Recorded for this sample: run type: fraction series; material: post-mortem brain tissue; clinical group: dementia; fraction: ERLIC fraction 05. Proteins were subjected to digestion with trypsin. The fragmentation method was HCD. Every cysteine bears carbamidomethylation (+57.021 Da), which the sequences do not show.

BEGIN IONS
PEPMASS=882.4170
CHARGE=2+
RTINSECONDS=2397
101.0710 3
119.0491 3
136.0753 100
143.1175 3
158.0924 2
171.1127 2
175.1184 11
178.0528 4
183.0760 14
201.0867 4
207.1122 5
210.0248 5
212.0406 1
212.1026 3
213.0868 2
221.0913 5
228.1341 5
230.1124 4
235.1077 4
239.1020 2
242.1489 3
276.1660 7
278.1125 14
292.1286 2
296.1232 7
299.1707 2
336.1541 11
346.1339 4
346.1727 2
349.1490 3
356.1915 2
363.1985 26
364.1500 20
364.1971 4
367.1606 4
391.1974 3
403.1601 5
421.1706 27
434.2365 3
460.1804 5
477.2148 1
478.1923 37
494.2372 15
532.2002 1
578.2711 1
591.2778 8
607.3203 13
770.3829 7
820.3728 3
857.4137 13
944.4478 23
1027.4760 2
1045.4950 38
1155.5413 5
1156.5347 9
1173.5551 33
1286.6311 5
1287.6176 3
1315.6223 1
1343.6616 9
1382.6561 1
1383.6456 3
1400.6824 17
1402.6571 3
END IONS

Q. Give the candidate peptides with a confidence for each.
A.
1. [Acetyl]-SAYGGLQTSSYLMSTR: high

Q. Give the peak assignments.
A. 136.08 (imm. Y) | 1045.50 (y9+) | 478.19 (b5+) | 1173.56 (y10+) | 421.17 (b4+) | 363.20 (y3+) | 944.45 (y8+) | 364.15 (b3+) | 1400.68 (y13+) | 494.24 (y4+) | 183.08 (b2-H2O+) | 278.11 (int(YGG)) | 607.32 (y5+) | 857.41 (y7+) | 336.15 (a3+) | 175.12 (y1+) | 1343.66 (y12+) | 1156.53 (y10-NH3+) | 591.28 (b6+) | 276.17 (y2+) | 770.38 (y6+) | 1286.63 (y11+) | 221.09 (int(YG)) | 1155.54 (y10-H2O+) | 207.11 (int(AY-CO)) | 403.16 (b4-H2O+) | 460.18 (b5-H2O+) | 228.13 (int(GGL)) | 230.11 (int(QT)) | 346.13 (b3-H2O+) | 235.11 (int(AY)) | 201.09 (b2+) | 143.12 (int(GL-CO)) | 820.37 (b8+) | 349.15 (int(AYGG)) | 101.07 (imm. Q) | 212.10 (int(QT-H2O)) | 391.20 (int(YGGL)) | 242.15 (int(LQ)) | 356.19 (int(GGLQ)) | 292.13 (int(AYG)) | 171.11 (int(GL)) | 346.17 (y3-NH3+) | 1027.48 (y9-H2O+) | 299.17 (int(GLQ)) | 158.09 (y1-NH3+) | 477.21 (y4-NH3+) | 578.27 (y10-H2O++) | 1382.66 (y13-H2O+)

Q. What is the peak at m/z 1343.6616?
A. The ion y12+ accounts for m/z 1343.6616: the last 12 residues (GLQTSSYLMSTR), charge 1+.

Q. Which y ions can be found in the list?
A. y1, y2, y3, y4, y5, y6, y7, y8, y9, y10, y11, y12 and y13.

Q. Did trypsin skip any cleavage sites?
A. No, none.

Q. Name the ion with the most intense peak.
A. m/z 136.0753 is labelled imm. Y, which refers to the immonium ion of tyrosine.